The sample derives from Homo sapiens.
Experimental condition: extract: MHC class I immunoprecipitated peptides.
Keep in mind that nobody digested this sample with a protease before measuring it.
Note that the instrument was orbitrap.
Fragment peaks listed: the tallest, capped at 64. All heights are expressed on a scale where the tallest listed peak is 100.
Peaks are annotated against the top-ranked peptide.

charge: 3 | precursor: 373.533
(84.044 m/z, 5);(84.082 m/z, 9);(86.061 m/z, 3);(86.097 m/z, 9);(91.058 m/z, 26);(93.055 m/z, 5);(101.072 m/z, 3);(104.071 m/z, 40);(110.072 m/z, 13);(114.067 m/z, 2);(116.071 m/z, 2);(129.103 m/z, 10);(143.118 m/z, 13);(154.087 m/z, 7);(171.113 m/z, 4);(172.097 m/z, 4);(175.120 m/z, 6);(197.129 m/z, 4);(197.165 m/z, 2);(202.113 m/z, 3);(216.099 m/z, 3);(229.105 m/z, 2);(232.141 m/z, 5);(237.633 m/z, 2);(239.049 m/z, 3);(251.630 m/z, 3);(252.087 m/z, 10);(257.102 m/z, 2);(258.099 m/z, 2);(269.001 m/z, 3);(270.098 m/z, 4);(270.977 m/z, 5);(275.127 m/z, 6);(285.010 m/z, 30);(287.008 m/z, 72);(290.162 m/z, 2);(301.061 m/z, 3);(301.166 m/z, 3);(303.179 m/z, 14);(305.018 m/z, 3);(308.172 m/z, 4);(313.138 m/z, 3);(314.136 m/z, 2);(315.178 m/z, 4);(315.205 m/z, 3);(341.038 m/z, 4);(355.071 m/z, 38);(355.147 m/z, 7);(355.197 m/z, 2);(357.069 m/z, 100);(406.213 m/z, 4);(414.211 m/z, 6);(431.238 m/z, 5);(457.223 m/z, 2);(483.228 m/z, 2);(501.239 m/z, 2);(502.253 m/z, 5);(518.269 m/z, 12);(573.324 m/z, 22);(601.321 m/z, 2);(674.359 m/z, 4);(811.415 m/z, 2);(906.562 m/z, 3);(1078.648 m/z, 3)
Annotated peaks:
ion	m/z
y1	175.120
y2	232.141
y3	303.179
y4	431.238
y5	518.269
y7	674.359
y8	811.415
y8++	406.213
b2	171.113
b3	308.172
b5	502.253
b5++	251.630
b6	601.321
b6++	301.166
y4-NH3	414.211
y5-NH3	501.239
b3-H2O	290.162
a2	143.118
a6	573.324
immonium Q-NH3	84.044
immonium L/I	86.097
immonium Q	101.072
immonium H	110.072
Rank 1: GLHHGVSQAGR
How sure: firm, 99%
Runners-up: nothing close
Modified residues: none
Monoisotopic mass: 1117.5741 Da
Matched intensity: 25%
Bond coverage: 9 of 10
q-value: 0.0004
From protein: Suprabasin (SBSN, Q6UWP8)
Position in protein: 407-417
Residues whose order the peaks leave open: G1-L2